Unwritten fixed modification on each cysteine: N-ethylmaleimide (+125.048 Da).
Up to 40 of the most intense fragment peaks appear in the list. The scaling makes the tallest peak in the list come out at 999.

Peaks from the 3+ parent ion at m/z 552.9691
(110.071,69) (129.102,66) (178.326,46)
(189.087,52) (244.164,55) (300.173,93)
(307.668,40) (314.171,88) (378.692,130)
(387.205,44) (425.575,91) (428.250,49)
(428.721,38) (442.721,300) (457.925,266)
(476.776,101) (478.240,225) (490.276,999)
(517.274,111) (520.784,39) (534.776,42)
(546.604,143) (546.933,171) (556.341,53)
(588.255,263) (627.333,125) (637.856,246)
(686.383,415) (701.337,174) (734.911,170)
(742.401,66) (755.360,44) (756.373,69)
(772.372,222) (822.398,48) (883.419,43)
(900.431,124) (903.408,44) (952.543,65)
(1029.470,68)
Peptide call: STPPPGPAPIADKPSPK
Reliability: confident, 99%
Modifications: none
Molecular formula: C75H121N19O23
Error: -1.7 ppm
Bond coverage: 8 of 16
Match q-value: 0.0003
Neutral mass: 1655.885 Da
Residues the ladder does not order: S1-T2, P5-A8, P9-I10, A11-D12, P14-S15, P16-K17
Fragment assignments:
ion	m/z
y2	244.164
y4	428.250
y5	556.341
y7	742.401
y9	952.543
y9++	476.776
y13++	637.856
y14++	686.383
y14+++	457.925
y15++	734.911
b2	189.087
y1-H2O	129.102
y3-NH3	314.171
int PPPGPA	517.274
Probable co-eluting peptide: RVFSHEQAIGQCR [z=3] - b4 490.276, y4 588.255, b5 627.333, y5 701.337, b6 756.373, y6 772.372, y7 900.431, y8 1029.470

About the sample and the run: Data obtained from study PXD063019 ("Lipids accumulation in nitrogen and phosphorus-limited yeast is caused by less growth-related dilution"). Organisms in this study: Yarrowia lipolytica and Rhodotorula toruloides. Sample conditions: strain: IFO0880; material: cells; method: label-free data-dependent acquisition, Orbitrap Fusion Lumos. The peptides result from digestion with trypsin. The method of fragmentation was HCD.